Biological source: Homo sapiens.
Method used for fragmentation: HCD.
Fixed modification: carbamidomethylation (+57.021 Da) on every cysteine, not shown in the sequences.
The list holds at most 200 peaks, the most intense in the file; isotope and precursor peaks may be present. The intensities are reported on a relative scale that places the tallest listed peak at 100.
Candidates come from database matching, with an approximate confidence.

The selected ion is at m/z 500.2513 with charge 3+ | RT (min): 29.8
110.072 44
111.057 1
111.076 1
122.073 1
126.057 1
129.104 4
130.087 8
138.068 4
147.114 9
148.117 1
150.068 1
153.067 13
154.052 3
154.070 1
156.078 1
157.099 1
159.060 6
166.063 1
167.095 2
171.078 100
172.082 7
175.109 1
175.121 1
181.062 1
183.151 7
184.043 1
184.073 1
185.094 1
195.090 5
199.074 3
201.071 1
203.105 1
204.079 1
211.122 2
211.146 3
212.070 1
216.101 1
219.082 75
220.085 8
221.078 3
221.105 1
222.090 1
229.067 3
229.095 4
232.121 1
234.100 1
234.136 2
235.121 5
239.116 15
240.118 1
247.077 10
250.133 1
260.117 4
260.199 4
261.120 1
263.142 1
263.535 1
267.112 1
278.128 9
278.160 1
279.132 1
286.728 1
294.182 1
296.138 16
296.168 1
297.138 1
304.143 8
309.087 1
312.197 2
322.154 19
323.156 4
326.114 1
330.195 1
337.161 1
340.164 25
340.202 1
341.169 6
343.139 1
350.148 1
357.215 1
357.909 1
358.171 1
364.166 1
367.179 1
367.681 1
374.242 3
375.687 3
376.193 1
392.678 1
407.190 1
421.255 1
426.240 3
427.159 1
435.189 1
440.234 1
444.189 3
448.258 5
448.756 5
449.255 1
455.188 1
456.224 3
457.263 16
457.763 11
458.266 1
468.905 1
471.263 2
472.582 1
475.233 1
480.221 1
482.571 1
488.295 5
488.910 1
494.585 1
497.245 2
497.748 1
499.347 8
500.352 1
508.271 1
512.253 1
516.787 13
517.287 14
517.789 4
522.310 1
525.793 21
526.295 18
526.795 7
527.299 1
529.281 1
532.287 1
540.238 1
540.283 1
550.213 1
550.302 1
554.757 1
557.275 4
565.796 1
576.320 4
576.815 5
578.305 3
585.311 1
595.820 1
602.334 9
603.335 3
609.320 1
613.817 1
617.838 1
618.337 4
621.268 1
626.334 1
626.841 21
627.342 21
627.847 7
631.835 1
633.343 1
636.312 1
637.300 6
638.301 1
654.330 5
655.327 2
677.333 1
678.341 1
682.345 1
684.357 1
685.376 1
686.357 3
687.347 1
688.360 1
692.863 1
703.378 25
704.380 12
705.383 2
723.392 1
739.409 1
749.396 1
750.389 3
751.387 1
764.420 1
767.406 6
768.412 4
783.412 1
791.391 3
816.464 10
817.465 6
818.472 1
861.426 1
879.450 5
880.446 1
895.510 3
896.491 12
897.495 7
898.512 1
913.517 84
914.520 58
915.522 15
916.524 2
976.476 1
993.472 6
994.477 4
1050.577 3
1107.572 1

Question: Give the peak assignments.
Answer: 147.114: y1 +K, 260.199: y2 +I, 374.242: y3 +N, 602.334: y5 +NN, 703.378: y6 +T, 816.464: y7 +L, 913.517: y8 +P, 457.263: y8++, 1050.577: y9 +H, 525.793: y9++, 576.320: y10++ +T, 626.841: y11++ +T, 247.077: b2 +DM, 129.104: y1-H2O, 130.087: y1-NH3, 357.215: y3-NH3, 471.263: y4-NH3, 686.357: y6-NH3, 895.510: y8-H2O, 896.491: y8-NH3, 448.258: y8-H2O++, 516.787: y9-H2O++, 617.838: y11-H2O++, 229.067: b2-H2O, 219.082: a2, 175.109: int TT-CO, 183.151: int PL-CO, 185.094: int TT-H2O, 203.105: int TT, 211.122: int TH-CO, 211.146: int PL, 216.101: int TN, 221.105: int TH-H2O, 229.095: int NN, 235.121: int HP, 239.116: int TH, 294.182: int PLT-H2O, 312.197: int PLT, 322.154: int TTH-H2O, 340.164: int TTH, 343.139: int NNN, 426.240: int PLTN, 444.189: int TNNN, 449.255: int THPL, 456.224: int NNNI, 540.283: int PLTNN, 654.330: int PLTNNN, 110.072: immonium H, 111.076: immonium H isotope, 148.117: y1 isotope, 220.085: a2 isotope, 240.118: int TH isotope, 323.156: int TTH-H2O isotope, 341.169: int TTH isotope, 448.756: y8-H2O++ isotope, 457.763: y8++ isotope, 458.266: y8++ 2nd isotope, 517.287: y9-H2O++ isotope, 517.789: y9-H2O++ 2nd isotope, 526.295: y9++ isotope, 526.795: y9++ 2nd isotope, 527.299: y9++ 3rd isotope, 603.335: y5 isotope, 627.342: y11++ isotope, 627.847: y11++ 2nd isotope, 704.380: y6 isotope, 705.383: y6 2nd isotope, 817.465: y7 isotope, 818.472: y7 2nd isotope, 897.495: y8-NH3 isotope, 914.520: y8 isotope, 915.522: y8 2nd isotope, 916.524: y8 3rd isotope

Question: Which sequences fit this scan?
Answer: DMTTHPLTNNNIK, near certain, 99%

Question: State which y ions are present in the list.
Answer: y1, y2, y3, y5, y6, y7, y8, y9, y10 and y11.

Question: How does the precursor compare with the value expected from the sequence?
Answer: The calculated value is m/z 500.2488, and the resulting error is +5.0 ppm.

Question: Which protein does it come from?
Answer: Golgi phosphoprotein 3 (GOLPH3, Q9H4A6), residues 198 to 210.

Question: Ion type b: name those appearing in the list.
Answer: b2.